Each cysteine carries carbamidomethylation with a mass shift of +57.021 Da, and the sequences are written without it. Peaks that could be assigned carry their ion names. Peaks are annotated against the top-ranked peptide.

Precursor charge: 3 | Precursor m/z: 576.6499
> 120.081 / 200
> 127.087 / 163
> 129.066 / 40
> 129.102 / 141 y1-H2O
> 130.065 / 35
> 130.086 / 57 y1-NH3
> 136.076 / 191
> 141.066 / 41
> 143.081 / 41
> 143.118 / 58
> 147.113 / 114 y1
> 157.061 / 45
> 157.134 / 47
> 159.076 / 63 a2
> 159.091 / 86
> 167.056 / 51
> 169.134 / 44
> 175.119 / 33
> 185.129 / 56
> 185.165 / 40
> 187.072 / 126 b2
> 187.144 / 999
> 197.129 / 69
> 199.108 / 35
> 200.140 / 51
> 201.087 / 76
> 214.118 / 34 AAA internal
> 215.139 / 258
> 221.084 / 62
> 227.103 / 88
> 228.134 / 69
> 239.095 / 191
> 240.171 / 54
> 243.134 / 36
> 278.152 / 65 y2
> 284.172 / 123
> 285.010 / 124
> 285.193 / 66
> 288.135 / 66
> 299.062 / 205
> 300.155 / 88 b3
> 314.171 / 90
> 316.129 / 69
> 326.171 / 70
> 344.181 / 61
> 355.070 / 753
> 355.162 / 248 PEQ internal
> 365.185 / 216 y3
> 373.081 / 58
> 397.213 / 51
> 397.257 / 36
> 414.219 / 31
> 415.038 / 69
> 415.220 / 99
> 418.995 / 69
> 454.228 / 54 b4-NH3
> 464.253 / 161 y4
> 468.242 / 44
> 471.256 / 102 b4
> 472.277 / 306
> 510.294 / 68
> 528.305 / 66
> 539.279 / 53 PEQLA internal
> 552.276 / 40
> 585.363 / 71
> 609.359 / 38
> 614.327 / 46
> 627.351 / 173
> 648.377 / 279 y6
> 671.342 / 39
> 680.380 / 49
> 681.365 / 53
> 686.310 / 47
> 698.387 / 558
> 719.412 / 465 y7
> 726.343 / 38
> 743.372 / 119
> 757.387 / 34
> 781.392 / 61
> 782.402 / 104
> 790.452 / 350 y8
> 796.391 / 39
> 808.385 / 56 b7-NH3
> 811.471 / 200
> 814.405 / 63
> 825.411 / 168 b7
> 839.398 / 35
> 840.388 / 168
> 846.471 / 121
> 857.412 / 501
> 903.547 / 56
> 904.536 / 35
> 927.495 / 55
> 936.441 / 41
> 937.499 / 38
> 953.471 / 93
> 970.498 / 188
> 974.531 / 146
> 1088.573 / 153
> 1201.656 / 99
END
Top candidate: GELK[Carbamyl]PEQLAAALVSMK
Assignment confidence: good
Theoretical neutral mass: 1726.9288 Da
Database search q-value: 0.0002
From protein: Anthranilate phosphoribosyltransferase (trpD, A0A3R8Z0A7)
Protein positions: 228-243
Organism: Enterobacter cloacae
Neutral mass: 1726.928 Da

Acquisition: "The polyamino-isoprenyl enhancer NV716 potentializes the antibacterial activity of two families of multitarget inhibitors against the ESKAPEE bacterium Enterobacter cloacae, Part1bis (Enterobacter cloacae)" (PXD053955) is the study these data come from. Sample source (organism): Enterobacter cloacae. Conditions of this sample: strain: ATCC 23355; material: cell lysate; extract: streptavidin enrichment of click-labelled proteins. Digested with trypsin. MS/MS acquired on Q Exactive Plus. Fragment m/z values are singly charged equivalents where a charge could be assigned, and as recorded otherwise.